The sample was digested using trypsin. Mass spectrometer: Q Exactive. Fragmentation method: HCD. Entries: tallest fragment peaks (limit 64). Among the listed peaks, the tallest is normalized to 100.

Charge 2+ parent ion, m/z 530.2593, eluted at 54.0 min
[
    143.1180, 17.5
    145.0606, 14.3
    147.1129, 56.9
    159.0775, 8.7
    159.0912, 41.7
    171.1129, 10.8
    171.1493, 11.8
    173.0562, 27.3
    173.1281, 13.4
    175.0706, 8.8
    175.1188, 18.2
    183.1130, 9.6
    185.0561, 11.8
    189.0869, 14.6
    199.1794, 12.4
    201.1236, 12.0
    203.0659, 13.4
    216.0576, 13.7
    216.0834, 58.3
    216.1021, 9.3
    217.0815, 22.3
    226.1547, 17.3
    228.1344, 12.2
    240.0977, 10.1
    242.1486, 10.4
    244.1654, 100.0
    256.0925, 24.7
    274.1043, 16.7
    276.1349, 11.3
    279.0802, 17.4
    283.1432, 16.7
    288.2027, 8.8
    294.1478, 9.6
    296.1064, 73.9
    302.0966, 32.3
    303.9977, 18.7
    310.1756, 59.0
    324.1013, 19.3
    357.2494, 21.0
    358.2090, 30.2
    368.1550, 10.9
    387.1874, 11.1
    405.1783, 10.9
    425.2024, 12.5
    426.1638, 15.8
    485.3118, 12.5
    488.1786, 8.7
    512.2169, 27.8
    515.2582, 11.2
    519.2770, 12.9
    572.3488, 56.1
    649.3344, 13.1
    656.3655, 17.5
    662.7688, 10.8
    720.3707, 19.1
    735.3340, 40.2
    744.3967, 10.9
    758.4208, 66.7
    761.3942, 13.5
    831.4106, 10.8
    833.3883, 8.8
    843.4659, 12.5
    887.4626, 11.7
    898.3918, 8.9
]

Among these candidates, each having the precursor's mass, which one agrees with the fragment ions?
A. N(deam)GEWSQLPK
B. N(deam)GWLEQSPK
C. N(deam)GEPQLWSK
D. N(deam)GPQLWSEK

Best fit: A

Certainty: 98%
Ion assignments: a2 at 145.0606, y1 at 147.1129, Imm-W at 159.0912, b2 at 173.0562, y2-H2O at 226.1547, y2 at 244.1654, a3 at 274.1043, b3 at 302.0966, y3 at 357.2494, y4 at 485.3118, b4 at 488.1786, int(WSQL) at 515.2582, y6 at 758.4208, y7 at 887.4626